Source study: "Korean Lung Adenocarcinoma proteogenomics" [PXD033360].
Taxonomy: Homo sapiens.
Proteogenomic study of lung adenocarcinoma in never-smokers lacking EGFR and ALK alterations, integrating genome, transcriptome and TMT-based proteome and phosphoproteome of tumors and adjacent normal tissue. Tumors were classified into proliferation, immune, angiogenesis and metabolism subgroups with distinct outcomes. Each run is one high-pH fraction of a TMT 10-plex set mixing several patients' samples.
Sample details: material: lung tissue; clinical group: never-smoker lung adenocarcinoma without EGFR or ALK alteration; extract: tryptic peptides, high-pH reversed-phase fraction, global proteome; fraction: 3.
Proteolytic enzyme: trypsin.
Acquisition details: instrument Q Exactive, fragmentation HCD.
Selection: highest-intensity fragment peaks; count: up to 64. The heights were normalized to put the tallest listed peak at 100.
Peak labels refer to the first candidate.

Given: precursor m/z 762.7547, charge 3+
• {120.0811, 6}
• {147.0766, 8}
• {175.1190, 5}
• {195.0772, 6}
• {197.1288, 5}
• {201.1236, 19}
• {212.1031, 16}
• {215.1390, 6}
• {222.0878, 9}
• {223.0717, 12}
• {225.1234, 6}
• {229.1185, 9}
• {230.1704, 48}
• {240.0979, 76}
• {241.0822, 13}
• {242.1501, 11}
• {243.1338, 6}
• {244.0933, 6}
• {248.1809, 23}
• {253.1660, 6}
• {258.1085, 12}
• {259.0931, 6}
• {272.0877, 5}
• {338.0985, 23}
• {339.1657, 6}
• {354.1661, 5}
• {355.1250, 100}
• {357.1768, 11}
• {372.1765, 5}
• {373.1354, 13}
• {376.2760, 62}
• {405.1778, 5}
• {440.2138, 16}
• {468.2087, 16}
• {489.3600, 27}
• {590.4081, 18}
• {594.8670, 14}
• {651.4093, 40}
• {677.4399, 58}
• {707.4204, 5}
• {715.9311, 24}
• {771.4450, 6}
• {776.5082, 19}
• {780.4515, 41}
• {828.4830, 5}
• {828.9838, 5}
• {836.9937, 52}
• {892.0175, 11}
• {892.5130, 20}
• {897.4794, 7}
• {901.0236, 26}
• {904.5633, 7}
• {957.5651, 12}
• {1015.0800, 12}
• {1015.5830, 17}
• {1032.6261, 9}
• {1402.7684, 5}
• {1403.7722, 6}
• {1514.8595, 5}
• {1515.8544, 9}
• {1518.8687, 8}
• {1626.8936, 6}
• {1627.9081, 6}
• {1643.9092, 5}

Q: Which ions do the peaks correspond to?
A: y1 (376.2760) | y2 (489.3600) | y3 (590.4081) | y4 (677.4399) | y5 (776.5082) | y6 (904.5633) | y7 (1032.6261) | y8^2+ (594.8670) | y9^2+ (651.4093) | y10^2+ (715.9311) | y11^2+ (780.4515) | y12^2+ (836.9937) | y13^2+ (901.0236) | y14^2+ (957.5651) | y15^2+ (1015.0800) | b2 (258.1085) | b3 (373.1354) | y10-NH3^2+ (707.4204) | y11-H2O^2+ (771.4450) | y12-NH3^2+ (828.4830) | y13-H2O^2+ (892.0175) | y13-NH3^2+ (892.5130) | b2-H2O (240.0979) | b2-NH3 (241.0822) | b3-H2O (355.1250) | b4-H2O (468.2087) | TL-H2O internal (197.1288) | DL-CO internal (201.1236) | TL internal (215.1390) | LE-H2O internal (225.1234) | DL internal (229.1185) | LQ internal (242.1501) | LE internal (243.1338) | QD internal (244.0933) | EE internal (259.0931) | LEE-H2O internal (354.1661) | QDL internal (357.1768) | LEE internal (372.1765) | intact tag (230.1704) | y12-NH3^2+ isotope (828.9838) | y15^2+ isotope (1015.5830)

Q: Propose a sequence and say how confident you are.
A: EQDLQLEELRQQVSTLK[TMT6plex]
Estimated probability: 99%